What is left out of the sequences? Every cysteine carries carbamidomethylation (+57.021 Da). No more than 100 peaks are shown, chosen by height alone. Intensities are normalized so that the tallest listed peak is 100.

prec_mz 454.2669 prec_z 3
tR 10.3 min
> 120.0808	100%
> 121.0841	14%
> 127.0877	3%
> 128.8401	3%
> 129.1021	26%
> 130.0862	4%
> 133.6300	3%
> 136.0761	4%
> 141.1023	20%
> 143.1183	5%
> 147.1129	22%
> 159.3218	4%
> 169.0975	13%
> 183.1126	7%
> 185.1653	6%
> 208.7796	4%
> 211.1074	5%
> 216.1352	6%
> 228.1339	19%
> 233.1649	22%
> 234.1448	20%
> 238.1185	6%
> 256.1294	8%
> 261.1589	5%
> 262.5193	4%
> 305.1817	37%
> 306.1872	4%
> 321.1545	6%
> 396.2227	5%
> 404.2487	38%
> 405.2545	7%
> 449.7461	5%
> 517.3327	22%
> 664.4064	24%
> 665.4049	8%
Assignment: LNPASTLFIVASK (tentative); else INPASTLFIVASK (tentative)
The sequence fits with Ile and with Leu.
Assigned peaks (best match): 120.0808: immonium F, 121.0841: immonium F 13C, 129.1021: y1-H2O, 130.0862: y1-NH3, 141.1023: internal PA-CO, 147.1129: y1, 169.0975: internal PA, 211.1074: b2-NH3, 216.1352: y2-H2O, 228.1339: b2, 233.1649: internal LF-CO, 234.1448: y2, 238.1185: internal PAS-H2O, 256.1294: internal PAS, 261.1589: internal LF, 305.1817: y3, 306.1872: y3 13C, 396.2227: b4, 404.2487: y4, 405.2545: y4 13C, 517.3327: y5, 664.4064: y6, 665.4049: y6 13C

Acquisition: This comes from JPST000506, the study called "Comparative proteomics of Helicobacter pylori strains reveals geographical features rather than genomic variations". Sample conditions: organism: Helicobacter pylori. The digesting enzyme was trypsin.